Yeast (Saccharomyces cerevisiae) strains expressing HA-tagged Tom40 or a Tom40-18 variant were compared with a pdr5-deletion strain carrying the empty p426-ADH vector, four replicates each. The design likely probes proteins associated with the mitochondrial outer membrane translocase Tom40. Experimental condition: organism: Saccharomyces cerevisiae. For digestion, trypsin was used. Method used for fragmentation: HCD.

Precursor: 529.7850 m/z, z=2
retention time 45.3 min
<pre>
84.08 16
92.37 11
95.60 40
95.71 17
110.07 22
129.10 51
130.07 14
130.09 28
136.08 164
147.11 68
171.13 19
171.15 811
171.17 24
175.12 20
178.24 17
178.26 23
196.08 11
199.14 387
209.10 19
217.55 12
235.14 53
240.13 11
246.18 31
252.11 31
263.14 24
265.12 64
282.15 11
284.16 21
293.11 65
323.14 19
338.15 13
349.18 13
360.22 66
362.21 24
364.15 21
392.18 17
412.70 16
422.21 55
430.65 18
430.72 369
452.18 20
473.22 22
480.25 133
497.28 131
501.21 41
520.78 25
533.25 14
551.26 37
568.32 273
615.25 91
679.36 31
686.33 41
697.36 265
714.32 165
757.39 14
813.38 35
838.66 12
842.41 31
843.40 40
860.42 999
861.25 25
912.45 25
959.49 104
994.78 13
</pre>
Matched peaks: 147.11 (y1 +K); 246.18 (y2 +V); 360.22 (y3 +N); 497.28 (y4 +H); 568.32 (y5 +A); 697.36 (y6 +E); 349.18 (y6(2+)); 860.42 (y7 +Y); 430.72 (y7(2+)); 959.49 (y8 +V); 480.25 (y8(2+)); 199.14 (b2 +VV); 362.21 (b3 +Y); 813.38 (b7); 912.45 (b8 +V); 129.10 (y1-H2O); 130.09 (y1-NH3); 679.36 (y6-H2O); 842.41 (y7-H2O); 843.40 (y7-NH3); 171.15 (a2); 520.78 (precursor-H2O(2+)); 209.10 (internal AH); 235.14 (internal VY-CO); 252.11 (internal HN); 263.14 (internal VY); 265.12 (internal YE-CO); 293.11 (internal YE); 323.14 (internal AHN); 338.15 (internal EAH); 364.15 (internal YEA); 392.18 (internal VYE); 452.18 (internal EAHN); 501.21 (internal YEAH); 84.08 (imm(K-NH3)); 110.07 (imm(H)); 136.08 (imm(Y))
Proposed peptide: VVYEAHNVK, probability 99%
Mods: none
Elemental formula: C48H75N13O14
Intensity explained: 85%